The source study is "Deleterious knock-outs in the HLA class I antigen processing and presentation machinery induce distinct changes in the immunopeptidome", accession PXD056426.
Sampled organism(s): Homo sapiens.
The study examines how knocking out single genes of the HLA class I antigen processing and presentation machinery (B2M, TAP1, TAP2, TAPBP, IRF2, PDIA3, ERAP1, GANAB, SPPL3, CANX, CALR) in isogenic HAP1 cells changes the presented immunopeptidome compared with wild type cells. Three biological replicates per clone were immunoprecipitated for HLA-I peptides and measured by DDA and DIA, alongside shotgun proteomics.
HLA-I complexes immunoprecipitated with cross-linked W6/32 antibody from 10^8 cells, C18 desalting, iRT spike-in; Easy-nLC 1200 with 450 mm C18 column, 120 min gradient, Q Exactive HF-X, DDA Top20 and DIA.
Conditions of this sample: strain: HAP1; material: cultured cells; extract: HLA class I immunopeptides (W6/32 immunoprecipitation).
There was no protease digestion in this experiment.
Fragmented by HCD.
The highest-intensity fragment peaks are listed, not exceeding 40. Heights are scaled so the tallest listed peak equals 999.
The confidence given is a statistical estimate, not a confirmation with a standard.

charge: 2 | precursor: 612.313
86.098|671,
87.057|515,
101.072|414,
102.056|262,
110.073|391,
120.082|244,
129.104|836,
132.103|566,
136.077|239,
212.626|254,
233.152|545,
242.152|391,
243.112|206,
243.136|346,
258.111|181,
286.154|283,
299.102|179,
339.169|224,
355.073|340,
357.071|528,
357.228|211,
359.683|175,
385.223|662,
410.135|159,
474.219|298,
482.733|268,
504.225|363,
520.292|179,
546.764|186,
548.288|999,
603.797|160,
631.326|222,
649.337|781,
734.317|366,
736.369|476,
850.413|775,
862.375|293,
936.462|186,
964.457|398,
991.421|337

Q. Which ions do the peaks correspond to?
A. y1 +L at 132.103 | b2 +RE at 286.154 | b3 +V at 385.223 | b4 +Y at 548.288 | b5 +T at 649.337 | b6 +S at 736.369 | b7 +N at 850.413 | b8 +N at 964.457 | b8^2+ at 482.733 | b9^2+ +Q at 546.764 | y2-H2O at 242.152 | y2-NH3 at 243.136 | b5-H2O at 631.326 | b6-H2O^2+ at 359.683 | b8-NH3^2+ at 474.219 | a3 at 357.228 | a4 at 520.292 | a8 at 936.462 | parent-NH3^2+ at 603.797 | int(NQ) at 243.112 | immonium L/I at 86.098 | immonium N at 87.057 | immonium Q at 101.072 | immonium E at 102.056 | immonium Y at 136.077

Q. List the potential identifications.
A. REVYTSNNQL
Confidence: confident, 99%

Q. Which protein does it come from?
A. Acetyl-CoA carboxylase 1 (ACACA, Q13085), residues 1860 to 1869 (not unique: other genes encoding it, 1).

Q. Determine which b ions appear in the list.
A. b2, b3, b4, b5, b6, b7, b8 and b9.